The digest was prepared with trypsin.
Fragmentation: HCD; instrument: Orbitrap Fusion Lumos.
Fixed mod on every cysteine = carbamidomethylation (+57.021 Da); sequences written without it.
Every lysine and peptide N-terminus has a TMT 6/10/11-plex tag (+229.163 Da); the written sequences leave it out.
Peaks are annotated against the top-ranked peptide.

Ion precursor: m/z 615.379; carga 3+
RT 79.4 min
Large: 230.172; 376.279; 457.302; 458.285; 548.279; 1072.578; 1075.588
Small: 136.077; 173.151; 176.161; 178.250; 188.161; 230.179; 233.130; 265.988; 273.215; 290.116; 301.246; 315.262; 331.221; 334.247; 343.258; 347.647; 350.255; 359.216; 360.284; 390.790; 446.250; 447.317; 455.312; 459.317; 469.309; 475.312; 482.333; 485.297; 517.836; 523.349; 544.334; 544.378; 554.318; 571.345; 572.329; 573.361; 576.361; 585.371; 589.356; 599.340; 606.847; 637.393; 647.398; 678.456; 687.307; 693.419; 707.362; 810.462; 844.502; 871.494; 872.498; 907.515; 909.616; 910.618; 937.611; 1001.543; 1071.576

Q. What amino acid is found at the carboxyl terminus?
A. Residue: lysine (K).

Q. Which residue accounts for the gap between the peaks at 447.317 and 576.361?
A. Taking the difference yields 129.044, in agreement with glutamate (E), residue mass 129.043.

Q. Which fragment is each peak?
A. 376.28 (y1), 447.32 (y2), 576.36 (y3), 647.40 (y4), 810.46 (y5), 907.52 (y6), 343.26 (b1), 937.61 (b6), 469.31 (b6++), 517.84 (b7++), 482.33 (b2-NH3), 678.46 (b4-NH3), 315.26 (a1), 909.62 (a6), 136.08 (Imm-Y), 230.17 (intact tag), 910.62 (a6 13C)

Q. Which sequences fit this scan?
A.
* IRPVIEPYAEAK: 99%

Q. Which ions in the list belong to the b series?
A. b1, b6 and b7.

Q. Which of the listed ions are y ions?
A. y1, y2, y3, y4, y5 and y6.